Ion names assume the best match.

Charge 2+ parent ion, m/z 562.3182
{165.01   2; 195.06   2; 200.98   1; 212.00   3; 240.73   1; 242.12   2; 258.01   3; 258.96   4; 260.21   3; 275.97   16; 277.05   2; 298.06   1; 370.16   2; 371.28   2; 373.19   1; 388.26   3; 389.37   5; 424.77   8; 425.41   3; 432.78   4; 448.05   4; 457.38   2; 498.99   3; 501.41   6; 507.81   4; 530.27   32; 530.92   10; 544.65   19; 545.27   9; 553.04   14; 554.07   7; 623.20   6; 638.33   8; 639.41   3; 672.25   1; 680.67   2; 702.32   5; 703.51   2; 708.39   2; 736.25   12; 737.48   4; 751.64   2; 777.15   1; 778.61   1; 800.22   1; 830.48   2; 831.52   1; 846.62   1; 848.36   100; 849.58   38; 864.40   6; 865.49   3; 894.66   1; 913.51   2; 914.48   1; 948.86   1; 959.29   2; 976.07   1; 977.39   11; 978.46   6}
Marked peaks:
b2-H2O	258.01
b2-NH3	258.96
y2	260.21
b2	275.97
y3	388.26
y7^2	424.77
prec-H2O^2	553.04
b5	623.20
y5	638.33
y5 13C	639.41
b6	736.25
y7	848.36
b7	864.40
b7 13C	865.49
b8	977.39
b8 13C	978.46
Leading candidate: M(+15.99)QPLHIQIK - confident
Modifications: oxidation on M1
Calculated monoisotopic mass: 1122.6220 Da
Precursor error: -0.1 ppm
Share of listed intensity explained: 51%
Backbone bonds with an ion: 6 of 8
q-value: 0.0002
Precursor neutral mass: 1122.622 Da
Order not fixed by the main ion series: M1-Q2, P3-L4

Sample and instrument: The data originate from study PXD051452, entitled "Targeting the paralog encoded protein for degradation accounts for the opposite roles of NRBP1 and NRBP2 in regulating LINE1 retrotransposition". Source species: Homo sapiens. Sample conditions: strain: MCF-7; material: cells; extract: immunoprecipitate, in-gel trypsin digest. The protein sample was treated with trypsin for digestion. The fragment scans are low resolution (about ±0.5 m/z).